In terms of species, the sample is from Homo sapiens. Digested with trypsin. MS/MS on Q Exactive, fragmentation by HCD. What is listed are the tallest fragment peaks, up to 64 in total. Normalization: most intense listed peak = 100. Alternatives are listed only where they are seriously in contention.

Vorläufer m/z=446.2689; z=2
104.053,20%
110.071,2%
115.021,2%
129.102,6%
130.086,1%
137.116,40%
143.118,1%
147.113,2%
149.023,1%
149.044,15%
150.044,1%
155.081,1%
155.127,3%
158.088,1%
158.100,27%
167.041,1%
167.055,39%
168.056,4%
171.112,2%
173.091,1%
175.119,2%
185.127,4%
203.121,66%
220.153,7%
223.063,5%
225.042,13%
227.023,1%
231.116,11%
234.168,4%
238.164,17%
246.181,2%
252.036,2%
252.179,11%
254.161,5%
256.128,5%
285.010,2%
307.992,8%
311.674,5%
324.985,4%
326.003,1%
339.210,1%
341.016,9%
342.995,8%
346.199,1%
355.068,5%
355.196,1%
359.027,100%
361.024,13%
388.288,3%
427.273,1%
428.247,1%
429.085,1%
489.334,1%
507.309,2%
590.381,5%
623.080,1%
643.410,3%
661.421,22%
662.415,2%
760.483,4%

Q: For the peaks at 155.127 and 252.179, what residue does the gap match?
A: Spacing 97.052 -> proline (P), residue mass 97.053.

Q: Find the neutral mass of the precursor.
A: 890.523 Da = 2 × (m/z − 1.00728).

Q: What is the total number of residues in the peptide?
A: 8 residues in total.

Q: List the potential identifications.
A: MVATTK[+8.0142]PK[+8.0142], high, 99%

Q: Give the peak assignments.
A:
mz,ion
104.053,immonium M
137.116,y1-18
155.127,y1
203.121,a2
231.116,b2
234.168,y2-18
252.179,y2
311.674,b6-18^2
339.210,int(TTK[+8.0142])
388.288,y3
489.334,y4
590.381,y5
643.410,y6-18
661.421,y6
760.483,y7

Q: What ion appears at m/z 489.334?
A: The signal at m/z 489.334 is annotated y4: the last 4 residues (TKPK), charge 1+.

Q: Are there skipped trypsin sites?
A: Count: 0.

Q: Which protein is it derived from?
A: Nucleolar and coiled-body phosphoprotein 1 (NOLC1, Q14978), residues 441 to 448.

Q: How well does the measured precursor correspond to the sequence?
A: Calc. m/z 446.2688, error +0.3 ppm.